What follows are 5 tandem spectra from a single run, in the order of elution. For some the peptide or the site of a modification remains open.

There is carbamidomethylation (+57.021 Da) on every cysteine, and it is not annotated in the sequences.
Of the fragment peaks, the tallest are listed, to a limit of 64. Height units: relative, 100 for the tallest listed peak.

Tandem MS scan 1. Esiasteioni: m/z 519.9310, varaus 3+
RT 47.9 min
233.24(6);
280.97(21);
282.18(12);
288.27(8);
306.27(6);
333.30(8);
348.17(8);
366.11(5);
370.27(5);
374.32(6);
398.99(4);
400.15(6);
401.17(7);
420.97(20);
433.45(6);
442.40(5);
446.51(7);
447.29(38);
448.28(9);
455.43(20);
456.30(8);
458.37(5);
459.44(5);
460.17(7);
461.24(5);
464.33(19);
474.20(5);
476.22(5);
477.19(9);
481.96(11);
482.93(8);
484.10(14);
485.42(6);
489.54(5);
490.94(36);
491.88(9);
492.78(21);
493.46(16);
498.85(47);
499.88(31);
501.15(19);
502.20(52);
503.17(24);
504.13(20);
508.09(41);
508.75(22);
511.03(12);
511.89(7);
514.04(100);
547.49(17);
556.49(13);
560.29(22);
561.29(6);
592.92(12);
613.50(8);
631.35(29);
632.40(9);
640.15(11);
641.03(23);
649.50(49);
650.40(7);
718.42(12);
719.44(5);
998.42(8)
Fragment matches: 333.30 is y3 +ASR, 447.29 is y4 +N, 560.29 is y5 +I, 280.97 is y5++, 631.35 is y6 +A, 718.42 is y7 +S, 592.92 is y11++, 649.50 is y12++ +I, 374.32 is b3 +M[Oxidation]II, 370.27 is b6++ +NHN, 420.97 is b7++ +T, 464.33 is b8++ +S, 998.42 is b9 +A, 556.49 is b10++ +I, 455.43 is b8-H2O++, 490.94 is b9-H2O++, 547.49 is b10-H2O++, 233.24 is a2, 514.04 is precursor-H2O+++, 448.28 is y4 isotope, 561.29 is y5 isotope, 632.40 is y6 isotope, 719.44 is y7 isotope
Best candidate: M[Oxidation]IINHNTSAINASR - almost certain
Mods: oxidation on M1; Chemical formula: C63H108N22O22S; Calculated monoisotopic mass: 1556.7729 Da; Mass error: -1.1 ppm; Bonds covered: 8 of 13; Protein: Flagellar filament 41 kDa core protein (fla, P11089); Organism: Borreliella burgdorferi

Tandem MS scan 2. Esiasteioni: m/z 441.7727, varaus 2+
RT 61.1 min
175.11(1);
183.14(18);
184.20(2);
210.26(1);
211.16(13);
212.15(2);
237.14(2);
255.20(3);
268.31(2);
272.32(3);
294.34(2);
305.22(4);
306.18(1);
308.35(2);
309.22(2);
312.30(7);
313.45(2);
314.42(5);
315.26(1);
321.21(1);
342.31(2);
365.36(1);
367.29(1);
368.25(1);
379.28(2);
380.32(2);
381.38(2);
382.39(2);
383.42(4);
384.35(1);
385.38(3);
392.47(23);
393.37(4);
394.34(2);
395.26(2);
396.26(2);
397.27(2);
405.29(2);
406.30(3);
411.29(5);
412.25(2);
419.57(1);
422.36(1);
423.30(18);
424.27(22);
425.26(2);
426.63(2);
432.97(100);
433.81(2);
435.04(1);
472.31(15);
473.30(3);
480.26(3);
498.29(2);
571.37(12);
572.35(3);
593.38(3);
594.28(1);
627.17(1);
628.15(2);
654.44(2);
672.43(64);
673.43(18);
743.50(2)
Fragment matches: none
Best candidate: no reliable match

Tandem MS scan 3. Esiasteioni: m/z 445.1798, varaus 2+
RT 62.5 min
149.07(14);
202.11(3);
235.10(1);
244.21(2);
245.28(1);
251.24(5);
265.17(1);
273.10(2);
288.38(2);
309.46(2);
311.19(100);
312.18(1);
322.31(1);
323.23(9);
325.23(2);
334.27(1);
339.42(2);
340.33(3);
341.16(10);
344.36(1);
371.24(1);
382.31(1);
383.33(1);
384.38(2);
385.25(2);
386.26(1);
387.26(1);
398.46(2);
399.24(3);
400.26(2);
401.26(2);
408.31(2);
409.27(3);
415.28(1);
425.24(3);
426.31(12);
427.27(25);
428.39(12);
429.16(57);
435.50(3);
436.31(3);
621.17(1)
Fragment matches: none
Best candidate: no reliable match

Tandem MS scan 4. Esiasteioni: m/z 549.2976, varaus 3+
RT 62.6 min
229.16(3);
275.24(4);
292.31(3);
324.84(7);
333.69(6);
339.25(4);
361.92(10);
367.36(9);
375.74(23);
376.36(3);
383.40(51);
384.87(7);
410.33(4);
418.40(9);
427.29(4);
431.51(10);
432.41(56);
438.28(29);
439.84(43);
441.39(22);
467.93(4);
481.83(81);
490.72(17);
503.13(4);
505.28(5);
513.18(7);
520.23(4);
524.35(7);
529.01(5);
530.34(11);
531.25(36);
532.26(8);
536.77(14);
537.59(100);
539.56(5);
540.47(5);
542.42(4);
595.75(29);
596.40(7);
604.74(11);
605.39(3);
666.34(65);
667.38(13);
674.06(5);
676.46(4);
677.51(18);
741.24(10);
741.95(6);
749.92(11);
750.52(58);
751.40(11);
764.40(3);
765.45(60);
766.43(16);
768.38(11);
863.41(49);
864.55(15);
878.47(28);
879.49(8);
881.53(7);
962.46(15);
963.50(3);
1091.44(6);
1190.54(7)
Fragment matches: 275.24 is y2 +QK, 438.28 is y3 +Y, 666.34 is y5 +EV, 333.69 is y5++, 765.45 is y6 +V, 383.40 is y6++, 878.47 is y7 +I, 439.84 is y7++, 674.06 is y11++, 542.42 is b5, 768.38 is b7 +PE, 384.87 is b7++, 881.53 is b8 +I, 441.39 is b8++, 490.72 is b9++ +V, 604.74 is b11++ +EV, 750.52 is b13++ +YQ, 520.23 is y4-NH3, 410.33 is b4-H2O, 524.35 is b5-H2O, 375.74 is b7-H2O++, 432.41 is b8-H2O++, 481.83 is b9-H2O++, 677.51 is b12-H2O++, 667.38 is y5 isotope, 766.43 is y6 isotope, 879.49 is y7 isotope
Best candidate: EGLKNPEIVEVYQK - almost certain
Mods: none; Chemical formula: C74H120N18O24; Calculated monoisotopic mass: 1644.8723 Da; Mass error: -0.8 ppm; Bonds covered: 8 of 13; Protein: Protein GrpE (grpE, P28609); Organism: Borreliella burgdorferi

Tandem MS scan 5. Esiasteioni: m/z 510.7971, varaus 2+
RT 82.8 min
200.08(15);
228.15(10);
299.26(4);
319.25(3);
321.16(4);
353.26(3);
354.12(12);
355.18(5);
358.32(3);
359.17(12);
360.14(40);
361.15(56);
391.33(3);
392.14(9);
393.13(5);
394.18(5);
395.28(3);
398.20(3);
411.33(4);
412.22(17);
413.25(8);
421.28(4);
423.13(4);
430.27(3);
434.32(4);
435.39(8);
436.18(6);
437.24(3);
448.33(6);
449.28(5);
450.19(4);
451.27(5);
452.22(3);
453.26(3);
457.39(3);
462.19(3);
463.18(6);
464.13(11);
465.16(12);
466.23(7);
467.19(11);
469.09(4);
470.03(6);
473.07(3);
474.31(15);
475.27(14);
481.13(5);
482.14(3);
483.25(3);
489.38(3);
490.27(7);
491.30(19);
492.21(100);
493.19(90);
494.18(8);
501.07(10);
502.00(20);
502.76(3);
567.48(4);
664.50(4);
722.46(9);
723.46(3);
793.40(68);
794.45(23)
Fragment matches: none
Best candidate: unassigned

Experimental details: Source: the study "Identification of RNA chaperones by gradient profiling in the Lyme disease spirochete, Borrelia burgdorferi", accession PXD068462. Organism(s): Borreliella burgdorferi. Gradient profiling of Borrelia burgdorferi lysate on a glycerol gradient to find RNA-binding proteins that co-sediment with small RNAs and nascent mRNAs. Proteins in each gradient fraction of one lysate were identified by label-free LC-MS/MS; candidate proteins were then tested for RNA chaperone activity in vitro. The sample: run type: fraction series; strain: B31-5A4; material: cell lysate; medium: BSK-II medium; extract: glycerol gradient 10-40% fraction; fraction: fraction 3. Digestion enzyme: trypsin. Spectra were acquired by CID fragmentation; the instrument was LTQ Orbitrap Velos. Fragment m/z values are accurate only to about 0.5.